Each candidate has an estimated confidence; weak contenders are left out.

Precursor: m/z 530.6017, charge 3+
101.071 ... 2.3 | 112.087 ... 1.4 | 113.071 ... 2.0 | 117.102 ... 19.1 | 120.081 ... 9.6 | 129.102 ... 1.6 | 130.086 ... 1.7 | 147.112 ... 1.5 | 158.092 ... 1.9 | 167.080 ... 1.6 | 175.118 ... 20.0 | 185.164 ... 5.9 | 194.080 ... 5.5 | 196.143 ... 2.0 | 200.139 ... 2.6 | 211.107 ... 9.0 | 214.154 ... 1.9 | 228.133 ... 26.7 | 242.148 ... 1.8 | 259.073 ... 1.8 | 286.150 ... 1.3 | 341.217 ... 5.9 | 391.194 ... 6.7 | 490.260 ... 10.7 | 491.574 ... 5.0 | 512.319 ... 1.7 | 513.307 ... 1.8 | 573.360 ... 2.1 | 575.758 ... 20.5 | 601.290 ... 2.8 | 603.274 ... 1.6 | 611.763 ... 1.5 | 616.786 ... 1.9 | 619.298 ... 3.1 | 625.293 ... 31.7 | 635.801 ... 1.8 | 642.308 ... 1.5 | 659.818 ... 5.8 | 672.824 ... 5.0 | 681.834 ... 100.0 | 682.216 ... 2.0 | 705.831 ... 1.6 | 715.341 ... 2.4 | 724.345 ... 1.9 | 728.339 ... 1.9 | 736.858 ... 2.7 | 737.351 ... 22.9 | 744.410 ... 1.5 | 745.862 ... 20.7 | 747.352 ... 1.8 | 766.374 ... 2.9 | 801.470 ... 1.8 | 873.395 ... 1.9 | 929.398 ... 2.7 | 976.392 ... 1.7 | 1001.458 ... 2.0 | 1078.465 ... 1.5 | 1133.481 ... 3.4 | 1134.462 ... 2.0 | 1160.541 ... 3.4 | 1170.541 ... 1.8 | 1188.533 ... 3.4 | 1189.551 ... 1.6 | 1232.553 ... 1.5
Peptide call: not identified

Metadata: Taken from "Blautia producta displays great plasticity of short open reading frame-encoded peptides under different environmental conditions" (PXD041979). Sampled organism(s): Blautia producta ATCC 27340 = DSM 2950. Sample details: strain: DSM 2950; genome: CP039126; material: cells; time: exponential phase; medium: YCFA; extract: low-molecular-weight fraction, basic depletion (ACN/TEAB). The digest was prepared with trypsin. For these spectra the fragmentation method was HCD.